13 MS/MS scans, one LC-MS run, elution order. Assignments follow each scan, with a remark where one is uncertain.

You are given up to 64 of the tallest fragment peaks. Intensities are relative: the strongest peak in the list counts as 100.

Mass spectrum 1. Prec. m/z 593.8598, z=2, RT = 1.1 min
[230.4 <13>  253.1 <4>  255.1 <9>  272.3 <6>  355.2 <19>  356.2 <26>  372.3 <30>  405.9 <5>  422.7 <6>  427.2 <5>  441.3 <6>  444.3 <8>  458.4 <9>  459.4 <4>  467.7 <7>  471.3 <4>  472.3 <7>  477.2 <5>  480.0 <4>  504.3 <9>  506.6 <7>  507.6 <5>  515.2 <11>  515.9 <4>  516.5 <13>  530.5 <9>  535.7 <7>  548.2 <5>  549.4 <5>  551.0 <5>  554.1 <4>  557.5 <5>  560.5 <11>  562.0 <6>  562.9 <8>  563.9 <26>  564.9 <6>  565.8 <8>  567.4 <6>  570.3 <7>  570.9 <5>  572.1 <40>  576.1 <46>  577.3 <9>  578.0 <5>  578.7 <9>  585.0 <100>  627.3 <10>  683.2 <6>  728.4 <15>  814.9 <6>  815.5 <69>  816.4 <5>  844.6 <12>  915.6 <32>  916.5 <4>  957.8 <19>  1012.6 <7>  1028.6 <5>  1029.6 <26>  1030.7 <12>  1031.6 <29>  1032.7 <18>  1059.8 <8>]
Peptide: not identified

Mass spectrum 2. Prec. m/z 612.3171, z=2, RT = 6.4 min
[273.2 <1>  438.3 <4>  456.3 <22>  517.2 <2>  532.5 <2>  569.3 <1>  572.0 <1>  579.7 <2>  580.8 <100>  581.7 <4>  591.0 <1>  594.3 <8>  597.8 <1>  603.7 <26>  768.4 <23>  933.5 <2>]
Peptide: no confident match

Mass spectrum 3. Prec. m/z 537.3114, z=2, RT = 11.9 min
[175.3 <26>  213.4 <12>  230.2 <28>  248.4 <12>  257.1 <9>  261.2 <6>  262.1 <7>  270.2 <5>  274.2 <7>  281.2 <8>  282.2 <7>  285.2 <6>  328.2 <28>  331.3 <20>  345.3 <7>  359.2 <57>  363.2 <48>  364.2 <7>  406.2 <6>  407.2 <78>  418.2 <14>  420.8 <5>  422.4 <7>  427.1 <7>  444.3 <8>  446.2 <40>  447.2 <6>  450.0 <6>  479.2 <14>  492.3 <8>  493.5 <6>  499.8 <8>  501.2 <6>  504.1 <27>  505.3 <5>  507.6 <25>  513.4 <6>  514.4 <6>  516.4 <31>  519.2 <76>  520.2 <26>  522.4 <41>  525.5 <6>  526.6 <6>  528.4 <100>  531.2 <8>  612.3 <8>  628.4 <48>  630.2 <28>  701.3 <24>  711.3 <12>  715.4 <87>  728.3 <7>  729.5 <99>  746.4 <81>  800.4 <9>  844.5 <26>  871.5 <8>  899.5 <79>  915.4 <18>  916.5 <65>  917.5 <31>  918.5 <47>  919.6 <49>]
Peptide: [TMT6plex]-ESPSVK[Acetyl]R
Confidence in the match: 90%
Backbone bonds with an ion: 6 of 6
Fragment annotation: y1 = 175.3, y2-NH3 = 328.2, a1 = 331.3, y2 = 345.3, b1 = 359.2, a2 = 418.2, y3 = 444.3, b2 = 446.2, b2 M+1 = 447.2, y4-H2O = 513.4, y4-NH3 = 514.4, parent-H2O(2+) = 528.4, y4 = 531.2, b4-H2O = 612.3, y5 = 628.4, b4 = 630.2, b5-H2O = 711.3, y6 = 715.4, b5 = 729.5, a6 = 871.5, b6 = 899.5

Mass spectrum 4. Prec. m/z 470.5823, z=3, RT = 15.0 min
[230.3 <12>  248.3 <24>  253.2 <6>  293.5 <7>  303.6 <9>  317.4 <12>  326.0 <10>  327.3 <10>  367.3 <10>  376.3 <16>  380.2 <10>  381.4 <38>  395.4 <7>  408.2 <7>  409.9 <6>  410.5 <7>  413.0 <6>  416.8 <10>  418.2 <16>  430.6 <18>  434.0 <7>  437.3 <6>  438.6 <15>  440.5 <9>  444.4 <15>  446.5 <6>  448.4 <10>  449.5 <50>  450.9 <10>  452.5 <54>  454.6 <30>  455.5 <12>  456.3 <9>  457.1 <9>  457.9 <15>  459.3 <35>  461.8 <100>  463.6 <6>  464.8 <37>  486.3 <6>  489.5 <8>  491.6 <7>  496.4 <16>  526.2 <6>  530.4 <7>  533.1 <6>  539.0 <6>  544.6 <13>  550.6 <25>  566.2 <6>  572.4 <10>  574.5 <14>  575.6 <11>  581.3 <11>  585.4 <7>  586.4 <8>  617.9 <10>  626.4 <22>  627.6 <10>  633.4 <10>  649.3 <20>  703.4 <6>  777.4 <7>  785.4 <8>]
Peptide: [TMT6plex]-HEHQVMLMR
Confidence in the match: 50%
Fragment annotation: b3(2+) = 317.4, b1 = 367.3, b4(2+) = 381.4, y7(2+) = 457.9, parent-H2O(3+) = 464.8, b2 or b6(2+) = 496.4, b3 = 633.4, y5 = 649.3, y6 = 777.4

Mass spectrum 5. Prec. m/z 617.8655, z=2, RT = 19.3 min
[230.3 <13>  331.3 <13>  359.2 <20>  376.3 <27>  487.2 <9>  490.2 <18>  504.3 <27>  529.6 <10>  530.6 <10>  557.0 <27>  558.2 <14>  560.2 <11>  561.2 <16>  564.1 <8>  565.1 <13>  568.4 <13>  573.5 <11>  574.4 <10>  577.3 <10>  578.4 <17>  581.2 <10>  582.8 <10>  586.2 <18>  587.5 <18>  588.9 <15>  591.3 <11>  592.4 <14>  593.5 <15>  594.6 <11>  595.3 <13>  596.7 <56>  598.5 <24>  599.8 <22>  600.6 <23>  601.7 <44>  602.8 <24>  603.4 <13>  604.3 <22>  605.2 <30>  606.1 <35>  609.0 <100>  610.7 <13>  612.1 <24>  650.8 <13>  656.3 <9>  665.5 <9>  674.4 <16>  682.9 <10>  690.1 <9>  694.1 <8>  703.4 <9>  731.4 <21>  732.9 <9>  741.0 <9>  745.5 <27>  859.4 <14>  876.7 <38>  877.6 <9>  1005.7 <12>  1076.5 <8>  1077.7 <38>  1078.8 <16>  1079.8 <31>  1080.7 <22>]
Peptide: no peptide assigned

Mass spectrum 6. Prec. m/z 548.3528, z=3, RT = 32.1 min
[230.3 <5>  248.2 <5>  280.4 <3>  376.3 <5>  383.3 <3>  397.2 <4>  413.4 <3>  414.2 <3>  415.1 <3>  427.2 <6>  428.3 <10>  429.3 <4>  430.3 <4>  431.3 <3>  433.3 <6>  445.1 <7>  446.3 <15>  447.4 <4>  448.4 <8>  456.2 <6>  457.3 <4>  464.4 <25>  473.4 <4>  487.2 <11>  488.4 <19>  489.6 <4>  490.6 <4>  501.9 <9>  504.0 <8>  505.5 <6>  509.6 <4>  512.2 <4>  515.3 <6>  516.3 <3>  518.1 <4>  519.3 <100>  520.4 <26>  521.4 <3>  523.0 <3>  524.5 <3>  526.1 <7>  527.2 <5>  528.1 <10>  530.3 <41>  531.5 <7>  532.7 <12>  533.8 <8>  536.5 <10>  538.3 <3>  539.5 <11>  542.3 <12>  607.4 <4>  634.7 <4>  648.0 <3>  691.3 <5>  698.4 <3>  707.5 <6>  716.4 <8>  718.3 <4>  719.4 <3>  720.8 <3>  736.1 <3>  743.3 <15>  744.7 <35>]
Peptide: [TMT6plex]-SLGTQPPK[TMT6plex]K[TMT6plex]
Confidence in the match: 30%
Fragment annotation: y1 = 376.3, b2 = 430.3, y4(2+) = 464.4, b3 = 487.2, parent-H2O(3+) = 542.3

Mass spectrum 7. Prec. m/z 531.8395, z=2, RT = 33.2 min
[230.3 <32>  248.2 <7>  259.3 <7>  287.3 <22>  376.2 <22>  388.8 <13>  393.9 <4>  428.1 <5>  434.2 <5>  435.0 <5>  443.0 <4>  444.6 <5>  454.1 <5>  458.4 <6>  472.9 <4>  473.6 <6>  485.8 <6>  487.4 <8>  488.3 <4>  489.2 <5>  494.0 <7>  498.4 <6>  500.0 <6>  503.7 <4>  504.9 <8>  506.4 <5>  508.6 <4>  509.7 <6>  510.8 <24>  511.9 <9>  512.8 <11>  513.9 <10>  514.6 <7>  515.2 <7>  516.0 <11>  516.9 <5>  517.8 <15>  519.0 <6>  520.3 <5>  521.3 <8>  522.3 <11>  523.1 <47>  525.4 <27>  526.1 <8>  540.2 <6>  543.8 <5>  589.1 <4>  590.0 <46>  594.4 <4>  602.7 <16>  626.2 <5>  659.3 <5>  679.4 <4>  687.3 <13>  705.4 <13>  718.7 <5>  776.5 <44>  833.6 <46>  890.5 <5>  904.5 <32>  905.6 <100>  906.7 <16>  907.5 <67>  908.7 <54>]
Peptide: no reliable match

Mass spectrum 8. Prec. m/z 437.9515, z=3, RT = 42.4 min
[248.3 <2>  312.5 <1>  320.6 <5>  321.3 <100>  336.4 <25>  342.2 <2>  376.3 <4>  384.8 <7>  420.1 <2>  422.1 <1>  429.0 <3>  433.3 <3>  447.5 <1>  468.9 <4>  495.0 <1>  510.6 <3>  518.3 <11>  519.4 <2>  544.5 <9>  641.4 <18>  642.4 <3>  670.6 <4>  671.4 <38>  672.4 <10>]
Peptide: [TMT6plex]-LLSQPPAK[TMT6plex]
Confidence in the match: 95%
Backbone bonds with an ion: 5 of 7
Fragment annotation: y4(2+) = 321.3, b4(2+) = 336.4, y1 = 376.3, b5(2+) = 384.8, y6(2+) = 429.0, b6(2+) = 433.3, b7(2+) = 468.9, y3 = 544.5, y4 = 641.4, y4 M+1 = 642.4, b4 = 671.4, b4 M+1 = 672.4

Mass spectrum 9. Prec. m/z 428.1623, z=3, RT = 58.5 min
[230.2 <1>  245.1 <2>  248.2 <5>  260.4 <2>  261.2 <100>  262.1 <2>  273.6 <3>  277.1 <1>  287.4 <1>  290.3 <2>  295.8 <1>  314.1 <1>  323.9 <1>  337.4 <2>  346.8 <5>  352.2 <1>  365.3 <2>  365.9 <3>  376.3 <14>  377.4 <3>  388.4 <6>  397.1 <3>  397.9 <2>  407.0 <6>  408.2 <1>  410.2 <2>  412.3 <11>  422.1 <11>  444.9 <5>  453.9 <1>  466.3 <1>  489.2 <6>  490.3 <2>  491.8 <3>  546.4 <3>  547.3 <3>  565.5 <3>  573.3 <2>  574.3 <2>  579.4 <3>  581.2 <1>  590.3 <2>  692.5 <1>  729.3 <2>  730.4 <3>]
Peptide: unassigned

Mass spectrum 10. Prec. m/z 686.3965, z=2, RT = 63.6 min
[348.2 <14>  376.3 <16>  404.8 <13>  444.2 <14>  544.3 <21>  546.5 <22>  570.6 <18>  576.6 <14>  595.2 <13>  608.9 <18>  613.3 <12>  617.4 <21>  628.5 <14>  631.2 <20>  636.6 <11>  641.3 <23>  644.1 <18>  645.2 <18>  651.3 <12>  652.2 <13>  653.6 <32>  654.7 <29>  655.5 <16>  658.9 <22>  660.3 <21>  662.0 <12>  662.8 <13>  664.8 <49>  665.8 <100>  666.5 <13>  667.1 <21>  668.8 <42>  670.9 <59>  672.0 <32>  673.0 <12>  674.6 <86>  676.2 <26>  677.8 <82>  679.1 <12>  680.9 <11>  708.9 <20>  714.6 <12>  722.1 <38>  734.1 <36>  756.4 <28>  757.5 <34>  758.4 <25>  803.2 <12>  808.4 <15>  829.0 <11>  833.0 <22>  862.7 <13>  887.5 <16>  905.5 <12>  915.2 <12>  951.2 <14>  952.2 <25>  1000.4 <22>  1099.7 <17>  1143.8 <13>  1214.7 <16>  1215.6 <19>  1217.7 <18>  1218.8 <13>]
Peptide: no peptide assigned

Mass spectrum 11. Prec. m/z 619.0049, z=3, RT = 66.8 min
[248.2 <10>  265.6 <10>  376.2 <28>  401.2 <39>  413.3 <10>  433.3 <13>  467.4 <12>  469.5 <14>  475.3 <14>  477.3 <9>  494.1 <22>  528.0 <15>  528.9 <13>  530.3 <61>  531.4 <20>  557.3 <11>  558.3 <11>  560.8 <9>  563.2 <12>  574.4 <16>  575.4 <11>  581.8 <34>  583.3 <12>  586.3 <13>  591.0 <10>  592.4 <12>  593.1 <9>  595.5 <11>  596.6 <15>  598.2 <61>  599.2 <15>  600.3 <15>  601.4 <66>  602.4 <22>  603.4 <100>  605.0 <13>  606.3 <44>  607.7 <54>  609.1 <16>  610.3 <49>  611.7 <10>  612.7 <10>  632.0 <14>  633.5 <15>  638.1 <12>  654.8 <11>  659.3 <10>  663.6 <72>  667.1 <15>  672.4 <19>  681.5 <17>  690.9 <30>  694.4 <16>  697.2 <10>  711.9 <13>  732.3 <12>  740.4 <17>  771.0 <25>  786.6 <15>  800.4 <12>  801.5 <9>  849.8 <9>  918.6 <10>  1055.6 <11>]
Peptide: [TMT6plex]-TSQLGDSPFYPGK[TMT6plex]
Confidence in the match: 65%
Fragment annotation: y1 = 376.2, y2 = 433.3, y6(2+) = 469.5, y3 = 530.3, y3 M+1 = 531.4, b9(2+) = 581.8, b4 = 659.3, b10(2+) = 663.6, b11(2+) = 711.9, b12(2+) = 740.4, b7 = 918.6

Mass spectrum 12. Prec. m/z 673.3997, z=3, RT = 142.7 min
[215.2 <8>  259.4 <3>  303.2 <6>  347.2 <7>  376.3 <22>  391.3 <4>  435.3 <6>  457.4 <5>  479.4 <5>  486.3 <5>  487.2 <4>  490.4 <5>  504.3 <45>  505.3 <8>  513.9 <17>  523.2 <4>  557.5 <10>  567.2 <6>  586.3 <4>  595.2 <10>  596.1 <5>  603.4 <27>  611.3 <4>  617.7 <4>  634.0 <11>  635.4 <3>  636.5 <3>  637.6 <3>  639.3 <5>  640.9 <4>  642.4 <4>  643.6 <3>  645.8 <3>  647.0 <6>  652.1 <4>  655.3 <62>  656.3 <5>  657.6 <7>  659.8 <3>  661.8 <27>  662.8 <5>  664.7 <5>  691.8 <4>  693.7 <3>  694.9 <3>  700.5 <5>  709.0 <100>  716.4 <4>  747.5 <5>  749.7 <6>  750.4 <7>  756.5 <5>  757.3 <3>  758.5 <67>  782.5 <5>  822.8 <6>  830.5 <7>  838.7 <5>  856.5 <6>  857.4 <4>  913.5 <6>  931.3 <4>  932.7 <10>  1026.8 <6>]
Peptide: unknown

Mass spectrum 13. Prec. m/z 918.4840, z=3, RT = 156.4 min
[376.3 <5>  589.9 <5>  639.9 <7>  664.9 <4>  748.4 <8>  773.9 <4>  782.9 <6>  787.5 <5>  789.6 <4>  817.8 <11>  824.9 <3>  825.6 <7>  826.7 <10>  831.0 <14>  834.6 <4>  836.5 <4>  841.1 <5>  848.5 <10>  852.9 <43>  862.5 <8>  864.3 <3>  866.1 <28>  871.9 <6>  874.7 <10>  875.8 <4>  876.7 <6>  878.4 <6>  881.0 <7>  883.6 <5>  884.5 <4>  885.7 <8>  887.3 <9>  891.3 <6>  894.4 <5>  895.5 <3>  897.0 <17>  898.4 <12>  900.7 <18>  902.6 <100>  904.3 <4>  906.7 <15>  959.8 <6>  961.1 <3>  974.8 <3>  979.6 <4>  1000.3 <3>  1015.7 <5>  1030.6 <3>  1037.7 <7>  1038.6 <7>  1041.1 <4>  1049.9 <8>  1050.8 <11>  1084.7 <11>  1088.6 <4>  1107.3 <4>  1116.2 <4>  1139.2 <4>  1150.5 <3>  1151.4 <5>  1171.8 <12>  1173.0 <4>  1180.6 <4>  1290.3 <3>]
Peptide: [TMT6plex]-FEQAFYTYDTSSPSILTLTAIR
Confidence in the match: 55%
Fragment annotation: b10(2+) = 748.4, y7 = 787.5, b12-H2O(2+) = 826.7, b5 = 852.9, y8 = 900.7, b6 = 1015.7, y10 = 1084.7, y11 = 1171.8, y11 M+1 = 1173.0, b21(2+) = 1290.3

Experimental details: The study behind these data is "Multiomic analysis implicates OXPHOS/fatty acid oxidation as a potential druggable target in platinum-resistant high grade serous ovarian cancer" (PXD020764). Derived from Homo sapiens. Conditions of this sample: material: cells; health: high grade serous ovarian cancer; extract: acetyl-lysine peptide enrichment (acetylome); multiplexed conditions: cell line pairs (platinum-sensitive and resistant), carboplatin 8 h, 24 h or vehicle, plus bridge channel. Enzymatic digestion was performed using trypsin. The spectra come from Orbitrap Fusion, and fragmentation was by CID. Low-resolution MS/MS; allow 0.5 m/z on fragment masses.